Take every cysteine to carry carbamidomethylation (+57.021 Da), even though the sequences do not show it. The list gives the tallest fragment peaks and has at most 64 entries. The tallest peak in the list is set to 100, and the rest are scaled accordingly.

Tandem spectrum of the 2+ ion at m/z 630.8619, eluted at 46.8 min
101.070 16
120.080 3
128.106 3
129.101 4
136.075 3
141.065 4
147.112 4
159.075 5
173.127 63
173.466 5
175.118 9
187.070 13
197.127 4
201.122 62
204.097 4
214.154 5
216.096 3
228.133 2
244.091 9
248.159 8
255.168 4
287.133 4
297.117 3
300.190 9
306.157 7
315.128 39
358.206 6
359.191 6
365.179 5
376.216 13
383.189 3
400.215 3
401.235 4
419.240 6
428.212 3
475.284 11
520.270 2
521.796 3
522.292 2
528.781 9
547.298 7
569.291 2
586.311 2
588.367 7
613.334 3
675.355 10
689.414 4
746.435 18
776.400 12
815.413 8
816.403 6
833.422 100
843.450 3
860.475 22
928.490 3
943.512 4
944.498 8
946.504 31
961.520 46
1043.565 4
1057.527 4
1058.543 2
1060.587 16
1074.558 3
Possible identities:
  SLVTNGTLVQTK (prob. 99%)
Modified residues: none | Molecular formula: C54H97N15O19 | Theoretical neutral mass: 1259.7085 Da | Precursor mass error: +0.6 ppm | Backbone bonds with an ion: 10 of 11 | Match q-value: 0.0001 | Measured neutral mass: 1259.709 Da
Fragment annotation: 173.13 = a2, 201.12 = b2, 961.52 = y9, 860.48 = y8, 746.44 = y7, 101.07 = imm(Q), 1060.59 = y10, 376.22 = y3, 475.28 = y4, 300.19 = b3, 944.50 = y9-NH3, 248.16 = y2, 588.37 = y5, 359.19 = y3-NH3, 358.21 = y3-H2O, 159.08 = internal GT, 689.41 = y6, 943.51 = y9-H2O, 141.07 = internal GT-H2O, 1043.57 = y10-NH3, 129.10 = y1-H2O, 147.11 = y1, 401.24 = b4, 843.45 = y8-NH3, 216.10 = internal TN, 521.80 = y10-H2O 2+, 522.29 = y10-NH3 2+, 228.13 = internal VQ
Looks chimeric with: ADQIGTQQLMR [z=2] - 175.12 = y1, 187.07 = b2, 306.16 = y2, 315.13 = b3, 419.24 = y3, 428.21 = b4, 547.30 = y4, 675.36 = y5, 776.40 = y6, 833.42 = y7, 946.50 = y8, 1074.56 = y9

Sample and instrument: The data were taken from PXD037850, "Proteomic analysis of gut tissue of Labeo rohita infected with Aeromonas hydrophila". Taxon: Labeo rohita. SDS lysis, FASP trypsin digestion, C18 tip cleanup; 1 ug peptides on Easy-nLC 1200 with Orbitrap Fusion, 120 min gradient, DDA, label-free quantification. The sample: material: intestine tissue; treatment: vehicle (PBS injection); time: 48 hours post infection. The protease here was trypsin. Fragmentation: HCD; instrument: Orbitrap Fusion.